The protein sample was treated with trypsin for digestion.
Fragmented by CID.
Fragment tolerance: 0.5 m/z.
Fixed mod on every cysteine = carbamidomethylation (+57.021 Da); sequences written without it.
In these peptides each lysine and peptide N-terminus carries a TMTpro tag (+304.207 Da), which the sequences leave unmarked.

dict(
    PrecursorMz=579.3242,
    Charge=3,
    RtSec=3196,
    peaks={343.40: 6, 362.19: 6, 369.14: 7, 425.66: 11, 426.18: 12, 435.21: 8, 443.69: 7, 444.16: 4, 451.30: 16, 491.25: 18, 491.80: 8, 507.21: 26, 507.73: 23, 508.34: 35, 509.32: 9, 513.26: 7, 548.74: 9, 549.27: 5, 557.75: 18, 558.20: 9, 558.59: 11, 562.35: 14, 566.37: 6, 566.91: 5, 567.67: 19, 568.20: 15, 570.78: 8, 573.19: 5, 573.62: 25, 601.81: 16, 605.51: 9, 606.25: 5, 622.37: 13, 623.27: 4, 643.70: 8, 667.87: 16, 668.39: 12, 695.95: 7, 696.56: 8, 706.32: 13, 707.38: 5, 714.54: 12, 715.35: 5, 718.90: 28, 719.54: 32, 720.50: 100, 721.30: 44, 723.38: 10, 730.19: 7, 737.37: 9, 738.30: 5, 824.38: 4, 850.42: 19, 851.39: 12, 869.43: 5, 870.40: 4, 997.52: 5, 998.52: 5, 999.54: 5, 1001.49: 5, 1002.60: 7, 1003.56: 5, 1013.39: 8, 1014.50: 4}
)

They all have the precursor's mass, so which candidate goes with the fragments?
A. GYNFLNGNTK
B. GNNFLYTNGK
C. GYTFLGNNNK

Candidate B. Matched b and y ions per candidate: 6 for A, 11 for B and 5 for C.

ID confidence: secure
Assigned peaks:
508.34 → y2
507.21 → b6++
850.42 → b5
491.25 → y2-NH3 or y6-H2O++
557.75 → b7++
451.30 → y1
562.35 → a3
622.37 → y3
706.32 → y4-NH3
851.39 → b5 13C
426.18 → b5++
723.38 → y4
509.32 → y2 13C
548.74 → b7-H2O++
737.37 → b4
1013.39 → b6
443.69 → y5++
362.19 → b1
707.38 → y4-NH3 13C
999.54 → y6
738.30 → b4 13C
623.27 → y3 13C
1014.50 → b6 13C